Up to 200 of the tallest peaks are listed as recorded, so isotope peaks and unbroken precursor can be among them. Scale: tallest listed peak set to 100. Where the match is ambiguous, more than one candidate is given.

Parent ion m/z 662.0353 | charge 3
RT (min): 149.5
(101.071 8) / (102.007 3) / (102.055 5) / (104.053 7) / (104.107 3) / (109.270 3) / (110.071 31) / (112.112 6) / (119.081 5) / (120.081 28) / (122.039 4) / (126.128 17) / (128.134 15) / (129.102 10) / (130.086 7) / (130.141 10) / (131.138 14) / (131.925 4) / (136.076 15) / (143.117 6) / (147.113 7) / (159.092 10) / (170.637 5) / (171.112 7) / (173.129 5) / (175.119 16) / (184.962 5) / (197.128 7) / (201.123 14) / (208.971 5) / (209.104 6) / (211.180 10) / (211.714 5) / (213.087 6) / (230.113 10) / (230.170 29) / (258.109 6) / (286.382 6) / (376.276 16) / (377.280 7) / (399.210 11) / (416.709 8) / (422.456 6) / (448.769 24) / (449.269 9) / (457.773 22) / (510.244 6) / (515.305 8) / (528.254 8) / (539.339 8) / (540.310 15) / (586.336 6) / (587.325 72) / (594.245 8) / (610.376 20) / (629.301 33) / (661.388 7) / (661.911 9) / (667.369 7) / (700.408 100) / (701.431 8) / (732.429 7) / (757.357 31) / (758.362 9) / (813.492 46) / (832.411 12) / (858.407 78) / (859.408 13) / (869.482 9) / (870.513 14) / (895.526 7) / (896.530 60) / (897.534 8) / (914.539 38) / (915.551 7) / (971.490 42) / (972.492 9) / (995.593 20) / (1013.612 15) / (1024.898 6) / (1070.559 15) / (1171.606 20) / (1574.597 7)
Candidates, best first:
1. (+229.16)-LEDLITVITQTESHR [0.99]
PTMs: a TMT 6/10/11-plex tag on the N-terminus | Elemental formula: C83[13C]4H147N22[15N]O29 | Mass error: +0.1 ppm | Source protein: V-type proton ATPase subunit a (ATP6V0A4, A0ABI7WKZ2) | Location: 275-289 | Species: Felis catus | Residues whose order the peaks leave open: L1-D3, S13-H14
Fragment ions: immonium Q at 101.071, immonium E at 102.055, immonium H at 110.071, tag reporter at 126.128, tag reporter at 128.134, tag reporter at 130.141, tag reporter at 131.138, int(TV-CO) at 173.129, y1 at 175.119, int(TV) at 201.123, int(TQ) at 230.113, tag ion at 230.170, y3 at 399.210, y4-H2O at 510.244, y4 at 528.254, b3 at 587.325, y5 at 629.301, b4 at 700.408, y6 at 757.357, y6 isotope at 758.362, b5 at 813.492, y7 at 858.407, y7 isotope at 859.408, b6-H2O at 896.530, b6-H2O isotope at 897.534, b6 at 914.539, b6 isotope at 915.551, y8 at 971.490, y8 isotope at 972.492, b7-H2O at 995.593, b7 at 1013.612, y9 at 1070.559, y10 at 1171.606

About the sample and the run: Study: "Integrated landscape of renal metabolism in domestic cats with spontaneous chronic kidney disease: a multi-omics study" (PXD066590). The biological source of the sample is Felis catus. Recorded for this sample: material: kidney medulla. The digest was prepared with trypsin. Data were collected on Orbitrap Fusion Lumos.